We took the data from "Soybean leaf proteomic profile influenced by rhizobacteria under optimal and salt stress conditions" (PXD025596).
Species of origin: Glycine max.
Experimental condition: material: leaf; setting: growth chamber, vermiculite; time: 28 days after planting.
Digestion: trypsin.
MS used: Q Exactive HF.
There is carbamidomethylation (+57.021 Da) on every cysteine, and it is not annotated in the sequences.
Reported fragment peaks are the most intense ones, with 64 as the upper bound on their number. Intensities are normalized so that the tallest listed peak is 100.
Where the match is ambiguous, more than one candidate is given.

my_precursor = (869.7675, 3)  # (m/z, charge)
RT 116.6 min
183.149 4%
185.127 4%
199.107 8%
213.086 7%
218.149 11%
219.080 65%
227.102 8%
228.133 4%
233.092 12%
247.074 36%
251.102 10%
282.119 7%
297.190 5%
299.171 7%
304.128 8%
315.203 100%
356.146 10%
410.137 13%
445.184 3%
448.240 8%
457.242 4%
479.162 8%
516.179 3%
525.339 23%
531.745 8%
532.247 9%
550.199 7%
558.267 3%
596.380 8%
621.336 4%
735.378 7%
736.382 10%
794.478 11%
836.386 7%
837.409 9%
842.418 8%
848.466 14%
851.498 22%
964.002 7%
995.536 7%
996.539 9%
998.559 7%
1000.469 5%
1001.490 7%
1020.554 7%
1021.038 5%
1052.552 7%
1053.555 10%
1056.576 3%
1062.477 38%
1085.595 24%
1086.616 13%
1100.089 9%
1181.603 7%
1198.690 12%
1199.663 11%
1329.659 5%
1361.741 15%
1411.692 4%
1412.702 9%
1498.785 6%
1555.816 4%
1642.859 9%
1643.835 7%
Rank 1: DMYSALNAVSGHYISFGPTAPIPAK
Conf.: secure, 99%
Next best: -
Molecular formula: C119H179N29O35S
Calculated monoisotopic mass: 2606.2839 Da
Share of listed intensity explained: 61%
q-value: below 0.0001
Precursor neutral mass: 2606.281 Da
Order not fixed by the main ion series: D1-M2, S4-A5, N7-V9, P18-T19, P21-I22, A24-K25
Annotated peaks: 199.11 is internal PT; 218.15 is y2; 219.08 is a2; 228.13 is internal LN; 233.09 is internal YS-H2O; 247.07 is b2; 251.10 is internal YS; 282.12 is internal SGH; 297.19 is y3-H2O; 299.17 is internal ALN; 315.20 is y3; 410.14 is b3; 445.18 is internal SGHY; 479.16 is b4-H2O; 525.34 is y5; 550.20 is b5-H2O; 596.38 is y6; 794.48 is y8; 851.50 is y9; 964.00 is y19^2; 998.56 is y10; 1020.55 is y20^2; 1085.60 is y11; 1198.69 is y12; 1361.74 is y13; 1498.79 is y14; 1555.82 is y15; 1642.86 is y16
Looks chimeric with: LAVEAHNIFGFETIPEECVEATK (3+), giving 185.13 is b2; 448.24 is y4; 621.34 is b6; 735.38 is b7; 836.39 is y7; 848.47 is b8; 995.54 is b9; 1052.55 is b10; 1062.48 is y9